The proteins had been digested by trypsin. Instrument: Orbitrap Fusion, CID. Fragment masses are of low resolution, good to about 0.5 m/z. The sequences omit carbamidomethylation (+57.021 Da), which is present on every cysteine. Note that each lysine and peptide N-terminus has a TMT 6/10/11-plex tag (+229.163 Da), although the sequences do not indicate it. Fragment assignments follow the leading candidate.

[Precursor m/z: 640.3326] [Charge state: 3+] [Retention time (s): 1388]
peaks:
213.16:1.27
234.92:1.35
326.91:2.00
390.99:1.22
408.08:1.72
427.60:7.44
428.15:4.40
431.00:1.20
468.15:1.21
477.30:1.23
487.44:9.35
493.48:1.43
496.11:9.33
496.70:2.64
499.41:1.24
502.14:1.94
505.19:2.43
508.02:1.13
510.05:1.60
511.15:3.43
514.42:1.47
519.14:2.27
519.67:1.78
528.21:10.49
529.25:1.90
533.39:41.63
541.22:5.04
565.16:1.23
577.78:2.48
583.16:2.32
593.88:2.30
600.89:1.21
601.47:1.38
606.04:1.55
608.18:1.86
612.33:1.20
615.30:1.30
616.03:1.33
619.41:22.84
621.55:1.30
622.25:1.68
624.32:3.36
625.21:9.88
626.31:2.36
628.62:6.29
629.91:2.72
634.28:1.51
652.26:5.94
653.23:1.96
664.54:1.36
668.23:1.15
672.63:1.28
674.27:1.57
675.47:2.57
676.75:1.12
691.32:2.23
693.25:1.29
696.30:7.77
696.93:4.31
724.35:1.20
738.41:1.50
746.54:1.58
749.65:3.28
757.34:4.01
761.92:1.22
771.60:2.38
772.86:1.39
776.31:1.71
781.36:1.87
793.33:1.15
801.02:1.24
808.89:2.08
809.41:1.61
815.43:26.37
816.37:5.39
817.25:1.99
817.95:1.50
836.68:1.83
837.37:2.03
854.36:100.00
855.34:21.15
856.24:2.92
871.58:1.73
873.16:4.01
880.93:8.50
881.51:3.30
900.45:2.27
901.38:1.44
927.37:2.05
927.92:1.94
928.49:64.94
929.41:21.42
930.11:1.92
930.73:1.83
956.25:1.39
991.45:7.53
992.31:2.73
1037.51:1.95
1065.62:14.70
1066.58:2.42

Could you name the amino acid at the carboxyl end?
It is arginine (R).

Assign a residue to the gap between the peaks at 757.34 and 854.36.
The step is 97.02; proline (P) has residue mass 97.05 and matches it.

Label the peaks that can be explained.
y7++ = 427.60, y8-H2O++ = 487.44, y8++ = 496.11, b2 = 505.19, y4 = 528.21, y4 isotope = 529.25, b6++ = 533.39, y5-NH3 or y10-H2O++ = 625.21, b3 = 652.26, b3 isotope = 653.23, b9++ = 696.30, y6 = 757.34, b11++ = 808.89, b4 = 815.43, b4 isotope = 816.37, y7-NH3 = 837.37, y7 = 854.36, y7 isotope = 855.34, b12++ = 873.16, a5 = 900.45, b5 = 928.49, b5 isotope = 929.41, y8 = 991.45, y8 isotope = 992.31, b6 = 1065.62, b6 isotope = 1066.58

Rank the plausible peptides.
QFFYIHPDNPQQR
Match confidence: almost certain, 99%
Alternatives: -

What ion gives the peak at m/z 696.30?
m/z 696.30 represents b9++, namely the first 9 residues (QFFYIHPDN), charge 2+.

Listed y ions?
y4, y6, y7 and y8.

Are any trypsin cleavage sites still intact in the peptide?
No missed sites.